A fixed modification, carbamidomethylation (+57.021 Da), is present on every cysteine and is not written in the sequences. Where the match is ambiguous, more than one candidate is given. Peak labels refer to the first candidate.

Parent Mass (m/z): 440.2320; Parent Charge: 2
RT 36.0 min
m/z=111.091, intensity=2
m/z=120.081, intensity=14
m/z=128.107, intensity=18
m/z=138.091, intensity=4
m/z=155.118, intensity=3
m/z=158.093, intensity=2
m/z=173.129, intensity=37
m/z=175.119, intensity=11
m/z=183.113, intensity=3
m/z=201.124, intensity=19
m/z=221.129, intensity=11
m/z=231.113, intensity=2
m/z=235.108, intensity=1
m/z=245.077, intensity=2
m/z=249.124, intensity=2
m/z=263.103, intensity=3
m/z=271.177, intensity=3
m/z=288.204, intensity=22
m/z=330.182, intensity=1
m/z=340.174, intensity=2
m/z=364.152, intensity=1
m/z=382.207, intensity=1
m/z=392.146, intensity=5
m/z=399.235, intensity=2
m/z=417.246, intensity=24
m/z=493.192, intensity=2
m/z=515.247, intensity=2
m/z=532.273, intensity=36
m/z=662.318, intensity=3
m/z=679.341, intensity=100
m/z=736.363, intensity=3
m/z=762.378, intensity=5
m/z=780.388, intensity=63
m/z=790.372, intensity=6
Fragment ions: 175.119 [y1 +R]; 288.204 [y2 +I]; 417.246 [y3 +E]; 532.273 [y4 +D]; 679.341 [y5 +F]; 340.174 [y5++]; 780.388 [y6 +T]; 201.124 [b2 +VT]; 158.093 [y1-NH3]; 271.177 [y2-NH3]; 399.235 [y3-H2O]; 515.247 [y4-NH3]; 662.318 [y5-NH3]; 762.378 [y6-H2O]; 183.113 [b2-H2O]; 330.182 [b3-H2O]; 173.129 [a2]; 221.129 [int. TF-CO]; 231.113 [int. TF-H2O]; 235.108 [int. FD-CO]; 245.077 [int. DE]; 249.124 [int. TF]; 263.103 [int. FD]; 364.152 [int. TFD]; 392.146 [int. FDE]; 493.192 [int. TFDE]; 120.081 [imm F]
Assignment: VTFDEIR
Certainty: high
Lower-ranked matches: n/a
Elemental formula: C39H62N10O13
Precursor error: -0.4 ppm
Explained intensity: 91%
Cleavages seen: 6 of 6
Order not fixed by the main ion series: none

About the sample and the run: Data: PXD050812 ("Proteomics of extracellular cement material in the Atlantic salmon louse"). Sample from Lepeophtheirus salmonis. The proteins had been digested by trypsin. Mass spectrometer: Orbitrap Eclipse. Fragmentation method: HCD.